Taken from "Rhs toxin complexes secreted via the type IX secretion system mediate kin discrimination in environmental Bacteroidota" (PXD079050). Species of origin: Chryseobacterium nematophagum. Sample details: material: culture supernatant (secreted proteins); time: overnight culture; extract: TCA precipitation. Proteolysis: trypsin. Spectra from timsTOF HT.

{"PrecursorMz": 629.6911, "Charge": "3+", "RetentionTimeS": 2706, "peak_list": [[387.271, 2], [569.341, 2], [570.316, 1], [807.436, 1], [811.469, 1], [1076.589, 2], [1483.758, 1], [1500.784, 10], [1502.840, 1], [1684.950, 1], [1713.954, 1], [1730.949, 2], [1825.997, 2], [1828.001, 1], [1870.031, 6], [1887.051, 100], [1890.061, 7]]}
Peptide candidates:
  RVELALEGDRFVDLVR (high)
Mods: none
Elemental formula: C83H139N25O25
Theoretical neutral mass: 1886.0374 Da
Error: +7.5 ppm
Matched intensity: 87%
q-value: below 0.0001
Residues the ladder does not order: V2-E3, L4-A5, L6-E7, G8-R10, F11-D13, V15-R16
Matched peaks:
387.271	y3
1076.589	y9
1502.840	y13
1730.949	y15
569.341	b5
811.469	b7
570.316	b10++
1500.784	b13
807.436	b14++
1483.758	b13-NH3
1887.051	p